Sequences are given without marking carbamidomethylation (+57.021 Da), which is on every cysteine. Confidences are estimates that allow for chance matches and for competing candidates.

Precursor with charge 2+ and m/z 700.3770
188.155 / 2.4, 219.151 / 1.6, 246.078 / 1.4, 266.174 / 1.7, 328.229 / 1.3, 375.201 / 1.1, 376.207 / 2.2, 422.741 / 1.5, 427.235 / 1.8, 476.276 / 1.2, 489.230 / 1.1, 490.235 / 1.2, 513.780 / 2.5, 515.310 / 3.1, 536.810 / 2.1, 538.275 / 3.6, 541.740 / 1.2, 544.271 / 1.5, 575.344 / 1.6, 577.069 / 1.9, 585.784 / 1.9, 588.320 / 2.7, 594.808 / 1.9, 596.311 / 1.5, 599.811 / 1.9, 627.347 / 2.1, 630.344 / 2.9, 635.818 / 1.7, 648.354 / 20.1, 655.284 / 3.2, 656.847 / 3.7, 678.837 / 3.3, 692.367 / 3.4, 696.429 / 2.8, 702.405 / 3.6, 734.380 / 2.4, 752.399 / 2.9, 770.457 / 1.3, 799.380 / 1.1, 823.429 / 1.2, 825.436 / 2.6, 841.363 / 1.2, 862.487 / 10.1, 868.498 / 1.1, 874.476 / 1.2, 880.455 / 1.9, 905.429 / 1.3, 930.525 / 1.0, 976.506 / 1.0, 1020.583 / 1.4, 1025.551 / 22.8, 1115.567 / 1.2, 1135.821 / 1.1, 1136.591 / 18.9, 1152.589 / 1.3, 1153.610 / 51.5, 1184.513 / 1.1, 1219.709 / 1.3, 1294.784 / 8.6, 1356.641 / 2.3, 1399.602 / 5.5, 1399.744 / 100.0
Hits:
- FVQYK[hydroxyisobutyryl]ATSLEK	fairly confident
Elemental formula: C65H102N14O20
Mass error: -0.0 ppm
Bond coverage: 6 of 10
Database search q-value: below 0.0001
Protein: RNA polymerase II-associated factor 1 homolog (Paf1, Q8K2T8)
Organism: Mus musculus
Precursor neutral mass: 1398.739 Da
Stretches of unproven order: F1-V2, S8-K11
Annotation: y4 at 476.28, y6 at 648.35, y7 at 862.49, y8 at 1025.55, y9 at 1153.61, b3 at 375.20, b4 at 538.28, b5 at 752.40, b6 at 823.43, y6-H2O at 630.34, y7-H2O 2+ at 422.74, y9-NH3 at 1136.59, b5-H2O at 734.38, a2 at 219.15, parent at 1399.74

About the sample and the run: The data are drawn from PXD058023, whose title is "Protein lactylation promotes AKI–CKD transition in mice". The material is from Mus musculus. Experimental condition: material: kidney. The digesting enzyme was trypsin. Mass spectrometer used: timsTOF Pro. Fragment peaks have been charge-reduced to 1+ wherever their charge could be determined.